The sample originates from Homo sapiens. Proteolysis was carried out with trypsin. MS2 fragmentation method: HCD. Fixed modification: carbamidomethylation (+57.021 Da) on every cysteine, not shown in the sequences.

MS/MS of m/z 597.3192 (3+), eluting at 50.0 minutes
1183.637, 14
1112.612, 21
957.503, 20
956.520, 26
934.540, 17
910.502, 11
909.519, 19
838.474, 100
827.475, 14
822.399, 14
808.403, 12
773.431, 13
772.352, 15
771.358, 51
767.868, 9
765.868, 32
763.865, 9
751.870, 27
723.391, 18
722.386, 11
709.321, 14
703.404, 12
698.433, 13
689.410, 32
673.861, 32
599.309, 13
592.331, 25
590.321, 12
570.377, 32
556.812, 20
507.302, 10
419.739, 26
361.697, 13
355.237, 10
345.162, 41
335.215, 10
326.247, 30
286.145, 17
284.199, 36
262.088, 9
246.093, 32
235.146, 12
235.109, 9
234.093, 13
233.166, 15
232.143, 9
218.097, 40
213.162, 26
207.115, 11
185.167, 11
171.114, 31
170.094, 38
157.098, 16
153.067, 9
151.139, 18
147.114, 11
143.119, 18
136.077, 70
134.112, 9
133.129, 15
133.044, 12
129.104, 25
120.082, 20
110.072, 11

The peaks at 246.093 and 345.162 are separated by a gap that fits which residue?
The observed gap, 99.069, agrees with the residue mass of valine (V), 99.068.

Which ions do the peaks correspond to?
Imm-Y at 136.077, a2 at 218.097, y2 at 232.143, b2 at 246.093, b3 at 345.162, y10 2+ at 556.812, y5 at 570.377, y11 2+ at 592.331, y12 2+ at 673.861, y6 at 698.433, y13 2+ at 723.391, b15 2+ at 808.403, y7 at 827.475, y8 at 956.520, y10 at 1112.612, y11 at 1183.637

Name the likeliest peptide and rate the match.
1. NMVVYAGVEEQPKLGR: very high

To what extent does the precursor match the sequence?
The calculated m/z is 597.3137, so the error is +9.2 ppm.